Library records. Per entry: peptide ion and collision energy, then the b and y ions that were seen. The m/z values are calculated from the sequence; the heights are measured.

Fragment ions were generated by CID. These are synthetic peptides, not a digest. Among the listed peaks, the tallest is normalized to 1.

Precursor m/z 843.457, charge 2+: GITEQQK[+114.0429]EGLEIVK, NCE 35
* 246.181/0.05 y2
* 272.160/0.02 b3
* 359.265/0.22 y3
* 401.203/0.03 b4
* 488.308/0.31 y4
* 514.754/0.02 b8^2
* 515.301/0.01 y8^2
* 529.262/0.07 b5
* 579.330/0.03 y9^2
* 599.807/0.01 b10^2
* 601.392/0.09 y5
* 643.359/0.11 y10^2
* 657.320/0.14 b6
* 658.413/0.65 y6
* 664.328/0.07 b11^2
* 707.880/0.12 y11^2
* 720.870/0.08 b12^2
* 758.404/1.00 y12^2
* 770.404/0.09 b13^2
* 787.456/0.75 y7
* 814.946/0.17 y13^2
* 899.458/0.25 b7
* 1028.501/0.32 b8
* 1029.594/0.62 y8
* 1085.522/0.05 b9
* 1157.652/0.37 y9
* 1198.606/0.28 b10
* 1285.711/0.17 y10
* 1327.649/0.20 b11
* 1414.754/0.05 y11
* 1440.733/0.25 b12
* 1515.801/0.03 y12
* 1539.801/0.19 b13

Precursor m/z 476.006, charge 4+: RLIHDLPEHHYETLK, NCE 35
* 147.113/0.05 y1
* 260.671/0.20 b4^2
* 270.192/0.02 b2
* 282.505/0.08 b7^3
* 318.185/1.00 b5^2
* 327.179/0.02 y5^2
* 361.245/0.29 y3
* 371.205/0.06 b9^3
* 374.727/0.38 b6^2
* 383.277/0.31 b3
* 385.193/0.11 y9^3
* 395.708/0.86 y6^2
* 416.891/0.24 b10^3
* 423.253/0.14 b7^2
* 461.230/0.07 y11^3
* 464.238/0.47 y7^2
* 487.775/0.24 b8^2
* 490.287/0.06 y4
* 506.916/0.13 y12^3
* 514.260/0.17 b12^3
* 520.335/0.08 b4
* 528.759/0.03 y8^2
* 544.611/0.07 y13^3
* 547.943/0.27 b13^3
* 556.304/0.47 b9^2
* 577.285/0.64 y9^2
* 582.305/0.03 y14^3
* 585.637/0.06 b14^3
* 624.833/0.11 b10^2
* 633.828/0.36 y10^2
* 635.362/0.38 b5
* 653.350/0.32 y5
* 691.341/0.41 y11^2
* 706.365/0.02 b11^2
* 748.446/0.28 b6
* 759.870/0.02 y12^2
* 770.886/0.05 b12^2
* 790.409/0.09 y6
* 821.410/0.10 b13^2
* 927.468/0.03 y7
* 974.542/0.08 b8

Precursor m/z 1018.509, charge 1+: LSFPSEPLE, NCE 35
* 358.197/0.14 y3
* 445.245/0.03 b4
* 487.240/0.02 y4
* 574.272/0.03 y5
* 661.319/0.60 b6
* 671.325/1.00 y6
* 758.372/0.07 b7
* 818.393/0.61 y7
* 871.456/0.50 b8
* 905.425/0.09 y8

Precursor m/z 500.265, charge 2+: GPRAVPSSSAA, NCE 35
* 161.092/0.01 y2
* 335.156/0.01 y4
* 420.222/0.12 b9^2
* 455.741/1.00 b10^2
* 481.288/0.22 b5
* 519.241/0.18 y6
* 665.373/0.01 b7
* 752.405/0.03 b8
* 839.437/0.05 b9

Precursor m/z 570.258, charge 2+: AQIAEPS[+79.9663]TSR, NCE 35
* 175.119/0.13 y1
* 200.103/0.29 b2
* 262.151/0.03 y2
* 313.187/0.32 b3
* 314.129/0.07 y5^2
* 384.224/0.21 b4
* 414.168/0.03 y7^2
* 470.710/0.18 y8^2
* 513.267/1.00 b5
* 530.197/0.21 y4
* 534.740/0.06 y9^2
* 627.250/0.95 y5
* 756.292/0.16 y6
* 827.329/0.65 y7
* 878.366/0.03 b8
* 940.414/0.44 y8
* 965.398/0.22 b9

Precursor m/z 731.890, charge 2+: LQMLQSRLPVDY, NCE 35
* 242.150/0.11 b2
* 297.108/0.08 y2
* 373.190/0.12 b3
* 425.227/0.03 y7^2
* 485.779/0.01 b8^2
* 486.274/0.08 b4
* 493.229/0.68 y4
* 534.305/0.09 b9^2
* 583.839/0.37 b10^2
* 606.313/0.26 y5
* 611.318/0.02 y10^2
* 614.333/0.07 b5
* 641.353/0.73 b11^2
* 675.348/0.03 y11^2
* 701.365/0.03 b6
* 762.414/0.08 y6
* 849.446/0.18 y7
* 857.466/0.28 b7
* 970.550/1.00 b8
* 977.505/0.17 y8
* 1090.589/0.10 y9
* 1166.671/0.12 b10
* 1221.630/0.20 y10

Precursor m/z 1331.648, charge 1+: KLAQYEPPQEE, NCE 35
* 502.214/0.05 y4
* 599.267/1.00 y5
* 604.345/0.03 b5
* 728.310/0.01 y6
* 733.388/0.29 b6
* 830.441/0.06 b7
* 891.373/0.01 y7
* 927.493/0.01 b8
* 1019.432/0.02 y8
* 1055.552/0.11 b9
* 1090.469/0.01 y9
* 1184.595/0.35 b10
* 1203.553/0.01 y10

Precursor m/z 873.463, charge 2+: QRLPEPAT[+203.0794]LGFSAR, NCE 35
* 285.167/0.11 b2
* 398.251/0.08 b3
* 495.304/0.02 b4
* 537.278/0.03 y5
* 561.793/0.02 y9^2
* 624.346/0.62 b5
* 626.314/0.01 y10^2
* 633.838/0.02 b10^2
* 674.841/0.02 y11^2
* 707.372/0.01 b11^2
* 731.383/0.03 y12^2
* 750.888/0.03 b12^2
* 786.407/0.02 b13^2
* 792.436/0.05 b7
* 809.433/0.07 y13^2
* 954.489/0.04 y7
* 1122.579/1.00 y9
* 1209.647/0.05 b9
* 1251.622/0.03 y10
* 1348.674/0.40 y11
* 1461.758/0.26 y12
* 1500.769/0.01 b12
* 1571.806/0.07 b13

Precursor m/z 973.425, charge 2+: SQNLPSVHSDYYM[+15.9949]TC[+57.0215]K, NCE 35
* 307.143/0.02 y2
* 330.141/0.13 b3
* 408.191/0.07 y3
* 443.225/0.19 b4
* 555.227/0.05 y4
* 610.739/0.01 y9^2
* 696.315/0.01 b12^2
* 718.290/0.07 y5
* 726.378/0.09 b7
* 752.316/0.53 y12^2
* 808.858/0.23 y13^2
* 820.357/0.01 b14^2
* 863.437/0.19 b8
* 865.879/0.30 y14^2
* 881.353/0.26 y6
* 900.372/0.05 b15^2
* 929.909/0.02 y15^2
* 950.469/0.07 b9
* 996.380/0.07 y7
* 1065.496/0.24 b10
* 1083.412/0.27 y8
* 1220.471/0.61 y9
* 1228.559/0.10 b11
* 1319.539/0.08 y10
* 1391.623/0.11 b12
* 1406.572/0.08 y11
* 1503.624/1.00 y12
* 1538.658/0.07 b13
* 1616.708/0.03 y13
* 1639.706/0.03 b14
* 1730.751/0.02 y14